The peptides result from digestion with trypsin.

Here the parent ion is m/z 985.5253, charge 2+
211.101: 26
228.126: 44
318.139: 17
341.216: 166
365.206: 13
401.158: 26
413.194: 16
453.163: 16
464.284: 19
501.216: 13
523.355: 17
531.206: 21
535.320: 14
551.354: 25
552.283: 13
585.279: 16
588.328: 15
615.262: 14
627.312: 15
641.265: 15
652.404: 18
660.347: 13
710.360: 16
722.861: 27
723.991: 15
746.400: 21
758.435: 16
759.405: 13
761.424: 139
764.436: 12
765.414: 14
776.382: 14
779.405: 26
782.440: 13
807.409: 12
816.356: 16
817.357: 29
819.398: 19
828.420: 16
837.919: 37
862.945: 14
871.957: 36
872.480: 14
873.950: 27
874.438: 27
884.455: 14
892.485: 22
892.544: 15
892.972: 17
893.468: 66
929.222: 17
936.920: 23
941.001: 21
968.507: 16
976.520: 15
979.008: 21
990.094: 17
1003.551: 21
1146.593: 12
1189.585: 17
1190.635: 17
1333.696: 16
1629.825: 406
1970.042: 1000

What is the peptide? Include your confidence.
LNIPLTEWNQPLHVQPA (0.98)

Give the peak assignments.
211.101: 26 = unknown
228.126: 44 = unknown
318.139: 17 = unknown
341.216: 166 = b3
365.206: 13 = unknown
401.158: 26 = unknown
413.194: 16 = unknown
453.163: 16 = unknown
464.284: 19 = unknown
501.216: 13 = unknown
523.355: 17 = a5
531.206: 21 = unknown
535.320: 14 = unknown
551.354: 25 = b5
552.283: 13 = unknown
585.279: 16 = unknown
588.328: 15 = unknown
615.262: 14 = unknown
627.312: 15 = int PLTEW
641.265: 15 = unknown
652.404: 18 = b6
660.347: 13 = unknown
710.360: 16 = y12^2+
722.861: 27 = unknown
723.991: 15 = unknown
746.400: 21 = unknown
758.435: 16 = unknown
759.405: 13 = unknown
761.424: 139 = y7
764.436: 12 = unknown
765.414: 14 = unknown
776.382: 14 = unknown
779.405: 26 = unknown
782.440: 13 = unknown
807.409: 12 = unknown
816.356: 16 = unknown
817.357: 29 = unknown
819.398: 19 = unknown
828.420: 16 = unknown
837.919: 37 = unknown
862.945: 14 = y15-H2O^2+
871.957: 36 = y15^2+
872.480: 14 = y8-NH3
873.950: 27 = unknown
874.438: 27 = unknown
884.455: 14 = unknown
892.485: 22 = b15^2+
892.544: 15 = unknown
892.972: 17 = unknown
893.468: 66 = unknown
929.222: 17 = unknown
936.920: 23 = unknown
941.001: 21 = b16^2+
968.507: 16 = unknown
976.520: 15 = p-H2O^2+
979.008: 21 = unknown
990.094: 17 = unknown
1003.551: 21 = y9
1146.593: 12 = unknown
1189.585: 17 = unknown
1190.635: 17 = unknown
1333.696: 16 = unknown
1629.825: 406 = y14
1970.042: 1000 = p

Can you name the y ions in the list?
y7, y9, y12, y14 and y15.

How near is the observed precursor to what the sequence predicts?
The calculated value is m/z 985.5283, and the resulting error is -3.1 ppm.

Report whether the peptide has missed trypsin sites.
Zero missed sites.

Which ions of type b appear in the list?
b3, b5, b6, b15 and b16.